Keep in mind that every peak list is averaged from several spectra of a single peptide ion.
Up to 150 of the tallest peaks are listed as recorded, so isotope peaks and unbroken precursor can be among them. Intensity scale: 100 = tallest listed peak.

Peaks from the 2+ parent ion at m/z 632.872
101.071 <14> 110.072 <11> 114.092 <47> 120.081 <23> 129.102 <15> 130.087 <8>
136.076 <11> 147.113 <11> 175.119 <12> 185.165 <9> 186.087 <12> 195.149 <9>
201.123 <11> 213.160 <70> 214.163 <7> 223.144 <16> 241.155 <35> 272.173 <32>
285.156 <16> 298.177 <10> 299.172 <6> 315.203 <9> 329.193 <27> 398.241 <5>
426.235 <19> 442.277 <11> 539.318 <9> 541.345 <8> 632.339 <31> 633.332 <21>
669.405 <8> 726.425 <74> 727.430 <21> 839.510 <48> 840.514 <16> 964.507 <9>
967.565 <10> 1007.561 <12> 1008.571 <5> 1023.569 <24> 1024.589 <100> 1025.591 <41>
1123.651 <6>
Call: (+42.01)-VVGQLGQVLGPR
Confidence: confident
Alternatives: none
Mods: acetylation on the N-terminus
Calculated monoisotopic mass: 1263.7299 Da
Bond coverage: 11 of 11
From protein: Large ribosomal subunit protein uL1 (rplA, P0A7L0)
Protein's organism: Escherichia coli
Order taken from the database: none
Fragment ions:
ion	m/z
Imm-Q	101.071
a(1)+	114.092
y(1)+	175.119
internal GQ	186.087
a(2)+	213.160
a(2)+ 13C	214.163
b(2)-H2O+	223.144
b(2)+	241.155
y(2)+	272.173
internal VGQ	285.156
b(3)+	298.177
internal GQL	299.172
y(3)+	329.193
a(4)+	398.241
b(4)+	426.235
y(4)+	442.277
b(5)+	539.318
y(5)+	541.345
y(6)+	669.405
y(7)+	726.425
y(7)+ 13C	727.430
y(8)+	839.510
y(8)+ 13C	840.514
y(9)+	967.565
y(10)-NH3+	1007.561
y(10)-NH3+ 13C	1008.571
y(10)+	1024.589
y(10)+ 13C	1025.591
y(11)+	1123.651

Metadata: The material is from Escherichia coli. The fragmentation method was HCD.